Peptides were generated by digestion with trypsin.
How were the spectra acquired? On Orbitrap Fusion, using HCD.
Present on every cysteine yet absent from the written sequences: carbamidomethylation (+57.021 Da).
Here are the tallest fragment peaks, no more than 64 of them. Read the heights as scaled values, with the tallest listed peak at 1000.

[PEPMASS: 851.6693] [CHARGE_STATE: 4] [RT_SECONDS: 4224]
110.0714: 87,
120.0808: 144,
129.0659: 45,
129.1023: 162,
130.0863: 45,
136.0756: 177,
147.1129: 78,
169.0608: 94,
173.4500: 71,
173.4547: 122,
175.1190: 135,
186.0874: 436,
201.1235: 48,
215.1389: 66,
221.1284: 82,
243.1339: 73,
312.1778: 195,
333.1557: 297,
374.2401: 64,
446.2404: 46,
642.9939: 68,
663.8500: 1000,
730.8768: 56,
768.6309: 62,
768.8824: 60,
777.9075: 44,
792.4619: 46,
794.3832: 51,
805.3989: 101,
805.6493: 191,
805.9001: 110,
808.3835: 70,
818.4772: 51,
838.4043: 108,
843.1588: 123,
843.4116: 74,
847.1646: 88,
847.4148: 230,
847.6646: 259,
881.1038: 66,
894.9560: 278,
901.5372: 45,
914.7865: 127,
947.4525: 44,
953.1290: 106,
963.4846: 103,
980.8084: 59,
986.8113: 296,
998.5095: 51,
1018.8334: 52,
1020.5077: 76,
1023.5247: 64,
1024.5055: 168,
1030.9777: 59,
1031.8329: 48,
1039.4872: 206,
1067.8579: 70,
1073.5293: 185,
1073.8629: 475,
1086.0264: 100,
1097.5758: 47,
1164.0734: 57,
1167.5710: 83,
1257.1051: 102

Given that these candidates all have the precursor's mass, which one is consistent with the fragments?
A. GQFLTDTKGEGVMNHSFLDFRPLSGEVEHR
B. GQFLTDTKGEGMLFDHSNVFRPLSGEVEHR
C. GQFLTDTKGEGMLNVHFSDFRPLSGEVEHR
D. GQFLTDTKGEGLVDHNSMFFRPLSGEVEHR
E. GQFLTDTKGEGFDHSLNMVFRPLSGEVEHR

A, namely GQFLTDTKGEGVMNHSFLDFRPLSGEVEHR.

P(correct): 0.99
Peak labels: 663.8500 is y11^2 | 1073.8629 is y28^3+i | 186.0874 is b2 | 333.1557 is b3 | 986.8113 is y26^3 | 894.9560 is y15^2 | 847.6646 is prec-17^4+i | 847.4148 is prec-17^4 | 1039.4872 is b19^2 | 312.1778 is y2 | 805.6493 is y28^4+i | 1073.5293 is y28^3 | 1024.5055 is y27^3 | 120.0808 is imm(F) | 175.1190 is y1 | 914.7865 is y24^3 | 805.9001 is y28^4+2i | 838.4043 is y22^3 | 953.1290 is y25^3 | 963.4846 is y16^2 | 1257.1051 is y22^2 | 805.3989 is y28^4 | 1086.0264 is y18^2 | 169.0608 is b2-17 | 847.1646 is prec-18^4 | 110.0714 is imm(H) | 1020.5077 is y17^2 | 808.3835 is b15^2 | 215.1389 is internal-LT | 881.1038 is y23^3 | 1023.5247 is y9 | 768.6309 is y27^4 | 768.8824 is y27^4+i | 1030.9777 is b19-17^2 | 1164.0734 is y20^2 | 794.3832 is b21^3 | 201.1235 is internal-LS | 446.2404 is b4 | 777.9075 is y13^2